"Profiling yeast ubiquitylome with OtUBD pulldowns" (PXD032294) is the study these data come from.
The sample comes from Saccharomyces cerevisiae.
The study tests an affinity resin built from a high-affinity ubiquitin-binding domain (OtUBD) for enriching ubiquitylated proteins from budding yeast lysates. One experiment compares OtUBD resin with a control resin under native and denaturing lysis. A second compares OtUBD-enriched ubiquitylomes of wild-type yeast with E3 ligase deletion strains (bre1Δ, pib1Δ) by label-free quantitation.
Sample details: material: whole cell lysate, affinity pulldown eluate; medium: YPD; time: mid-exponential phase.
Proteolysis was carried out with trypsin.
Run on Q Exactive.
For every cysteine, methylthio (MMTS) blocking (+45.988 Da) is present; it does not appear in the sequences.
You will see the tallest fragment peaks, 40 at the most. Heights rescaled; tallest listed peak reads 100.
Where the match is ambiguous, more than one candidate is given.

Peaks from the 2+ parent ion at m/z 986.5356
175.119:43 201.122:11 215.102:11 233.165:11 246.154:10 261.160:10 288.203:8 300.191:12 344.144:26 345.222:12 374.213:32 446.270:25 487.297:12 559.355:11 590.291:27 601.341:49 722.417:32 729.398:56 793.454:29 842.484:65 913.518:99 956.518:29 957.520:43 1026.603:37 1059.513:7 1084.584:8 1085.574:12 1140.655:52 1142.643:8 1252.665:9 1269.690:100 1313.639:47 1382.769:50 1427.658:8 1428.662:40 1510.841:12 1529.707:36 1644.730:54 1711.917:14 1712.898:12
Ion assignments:
- y1, 175.119
- a2, 233.165
- y2, 246.154
- b2, 261.160
- y3, 374.213
- y4, 487.297
- b6, 590.291
- y5, 601.341
- y6, 729.398
- y7, 842.484
- y8, 913.518
- y9, 1026.603
- y10, 1140.655
- y11-NH3, 1252.665
- y11, 1269.690
- y12, 1382.769
- y13, 1510.841
- y16, 1711.917
Candidates:
- IFGGSQIENLALQNIQAR [almost certain, 99%]
Modified residues: none
Chemical formula: C86H142N26O27
Calculated mass: 1971.0538 Da
Mass error: +1.5 ppm
Backbone bonds with an ion: 14 of 17
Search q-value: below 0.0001
Source protein: Glutamine-dependent NAD(+) synthetase (QNS1, P38795)
Organism: Saccharomyces cerevisiae
Measured neutral mass: 1971.057 Da